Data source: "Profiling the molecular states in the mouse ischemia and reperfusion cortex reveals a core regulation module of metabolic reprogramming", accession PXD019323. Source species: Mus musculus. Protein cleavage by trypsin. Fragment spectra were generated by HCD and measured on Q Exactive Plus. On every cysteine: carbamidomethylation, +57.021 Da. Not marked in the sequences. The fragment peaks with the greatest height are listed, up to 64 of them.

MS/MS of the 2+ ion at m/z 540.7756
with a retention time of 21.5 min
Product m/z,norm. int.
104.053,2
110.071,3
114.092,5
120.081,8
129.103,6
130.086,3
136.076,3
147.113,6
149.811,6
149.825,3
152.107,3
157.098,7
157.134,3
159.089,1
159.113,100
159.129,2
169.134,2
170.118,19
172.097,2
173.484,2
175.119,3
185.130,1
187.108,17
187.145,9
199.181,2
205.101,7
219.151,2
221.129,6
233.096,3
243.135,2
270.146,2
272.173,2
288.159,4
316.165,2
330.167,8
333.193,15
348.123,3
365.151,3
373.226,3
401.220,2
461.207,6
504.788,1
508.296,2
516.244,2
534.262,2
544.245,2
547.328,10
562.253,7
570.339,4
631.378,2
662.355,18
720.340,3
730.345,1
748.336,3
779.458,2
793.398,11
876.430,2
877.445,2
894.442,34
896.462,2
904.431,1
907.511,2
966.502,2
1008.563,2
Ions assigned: imm. M at 104.053, y(1)-18 at 129.103, y(1)-17 at 130.086, y(1) at 147.113, imm. W at 159.089, a(2) at 159.113, b(2) at 187.108, internal-TM-28 at 205.101, internal-TM at 233.096, b(3)-18 at 270.146, b(3) at 288.159, y(2)-17 at 316.165, internal-DK[hydroxyisobutyryl] at 330.167, y(2) at 333.193, internal-TMD at 348.123, internal-K[hydroxyisobutyryl]W-28 at 373.226, internal-K[hydroxyisobutyryl]W at 401.220, internal-MDK[hydroxyisobutyryl] at 461.207, internal-DK[hydroxyisobutyryl]W at 516.244, y(3) at 547.328, internal-TMDK[hydroxyisobutyryl] at 562.253, y(4) at 662.355, b(6)-18 at 730.345, y(5) at 793.398, y(6)-18 at 876.430, y(6) at 894.442
Rank 1: SVTMDK[hydroxyisobutyryl]WK 0.90
Molecular formula: C48H77N11O15S; Monoisotopic mass: 1079.5321 Da; Error: +4.2 ppm; Explained intensity: 69%; Backbone bonds with an ion: 6 of 7; Protein: ADP-ribosylation factor GTPase-activating protein 1 (Arfgap1, Q9EPJ9); Position in protein: 61-68; Neutral mass: 1079.537 Da